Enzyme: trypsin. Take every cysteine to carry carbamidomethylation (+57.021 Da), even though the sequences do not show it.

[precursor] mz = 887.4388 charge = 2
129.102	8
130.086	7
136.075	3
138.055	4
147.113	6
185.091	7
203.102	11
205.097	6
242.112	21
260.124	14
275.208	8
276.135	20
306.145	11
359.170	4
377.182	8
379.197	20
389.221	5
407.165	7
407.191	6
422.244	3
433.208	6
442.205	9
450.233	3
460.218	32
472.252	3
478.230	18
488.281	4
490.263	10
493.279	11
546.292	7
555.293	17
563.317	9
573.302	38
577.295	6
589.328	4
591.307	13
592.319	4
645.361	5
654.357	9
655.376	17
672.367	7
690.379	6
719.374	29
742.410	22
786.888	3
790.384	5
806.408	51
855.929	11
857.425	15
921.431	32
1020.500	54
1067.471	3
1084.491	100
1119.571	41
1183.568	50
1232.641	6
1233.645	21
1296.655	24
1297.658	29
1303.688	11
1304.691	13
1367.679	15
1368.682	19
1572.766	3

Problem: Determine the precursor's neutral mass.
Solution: 1772.863 Da; that is (m/z − 1.00728) times 2.

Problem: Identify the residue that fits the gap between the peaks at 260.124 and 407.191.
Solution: The difference is 147.067, which corresponds to phenylalanine (F), residue mass 147.068.

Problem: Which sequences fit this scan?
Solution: {"TTGFALVYDSPEAM[Oxidation]KK": "near certain, 99%"}

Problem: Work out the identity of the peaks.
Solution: y1 = 147.113, y2 = 275.208, y3 = 422.244, y4 = 493.279, y6 = 719.374, y7 = 806.408, y8 = 921.431, y9 = 1084.491, y10 = 1183.568, y11 = 1296.655, y12 = 1367.679, b2 = 203.102, b3 = 260.124, b4 = 407.191, b5 = 478.230, b6 = 591.307, b7 = 690.379, y1-18 = 129.102, y1-17 = 130.086, y6-64 = 655.376, y7-64 = 742.410, y9-64 = 1020.500, y9-17 = 1067.471, y10-64 = 1119.571, y11-64 = 1232.641, y12-64 = 1303.688, b2-18 = 185.091, b3-18 = 242.112, b5-18 = 460.218, b6-18 = 573.302, b7-18 = 672.367, a4 = 379.197, a5 = 450.233, a6 = 563.317, internal GF = 205.097, internal M[Oxidation]K = 276.135, internal TGF = 306.145, internal TGFA = 377.182, imm(Y) = 136.075, y11 13C = 1297.658, y12-64 13C = 1304.691, y12 13C = 1368.682

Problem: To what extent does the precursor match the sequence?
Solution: The computed m/z is 887.4400; the error is therefore -1.4 ppm.

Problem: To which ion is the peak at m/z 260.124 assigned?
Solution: Identity of m/z 260.124: b3 - the first 3 residues (TTG), charge 1+.

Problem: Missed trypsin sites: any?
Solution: n = 1; after K15.

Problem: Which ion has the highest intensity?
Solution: m/z 1084.491 = y9; the last 9 residues (YDSPEAMKK), charge 1+.